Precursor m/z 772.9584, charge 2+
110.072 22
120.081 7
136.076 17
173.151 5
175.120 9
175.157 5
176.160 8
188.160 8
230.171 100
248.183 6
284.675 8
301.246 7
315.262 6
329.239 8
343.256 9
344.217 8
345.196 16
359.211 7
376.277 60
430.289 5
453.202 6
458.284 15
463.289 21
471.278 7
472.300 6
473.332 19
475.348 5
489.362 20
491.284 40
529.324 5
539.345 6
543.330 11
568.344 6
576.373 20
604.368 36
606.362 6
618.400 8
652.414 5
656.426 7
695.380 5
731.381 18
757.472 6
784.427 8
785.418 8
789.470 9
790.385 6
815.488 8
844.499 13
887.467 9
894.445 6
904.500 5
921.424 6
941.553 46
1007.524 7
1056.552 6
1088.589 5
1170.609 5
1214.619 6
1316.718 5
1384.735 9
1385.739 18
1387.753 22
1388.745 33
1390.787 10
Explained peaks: y_1+ at 376.28, y_2+ at 489.36, y_3+ at 618.40, y_5+ at 844.50, y_6+ at 941.55, y_6++ at 471.28, b_2+ at 344.22, b_3+ at 491.28, b_4+ at 604.37, b_8+ at 1056.55, a_3+ at 463.29, a_4+ at 576.37, internal PPEE at 453.20, Imm-F at 120.08, cleaved tag at 230.17
Best match: (+229.16)-GGFLPPEEIK(+229.16) [confident, 99%]
Modified residues: a TMT 6/10/11-plex tag on the N-terminus and a TMT 6/10/11-plex tag on K10 | Calculated monoisotopic mass: 1543.9016 Da | Error: +0.4 ppm | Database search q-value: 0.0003 | Observed mass: 1543.902 Da | Residues whose order the peaks leave open: G1-G2, P6-E7
Looks chimeric with: (+229.16)-DIASDYLYK(+229.16), charge 2, m/z 773.43; its peaks: b_2+ at 458.28, b_3+ at 529.32, y_2+ at 539.35, b_5+ at 731.38, y_4+ at 815.49, b_6+ at 894.45, b_7+ at 1007.52, y_7+ at 1088.59

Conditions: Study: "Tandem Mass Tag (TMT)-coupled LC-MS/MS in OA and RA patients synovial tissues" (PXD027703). The sample originates from Homo sapiens. Recorded for this sample: run type: fraction series; material: synovial tissue; mixed groups: rheumatoid arthritis pools and osteoarthritis pools; extract: high pH reversed-phase peptide fraction. Cleavage enzyme: trypsin. Mass spectrometer Q Exactive, fragmentation HCD.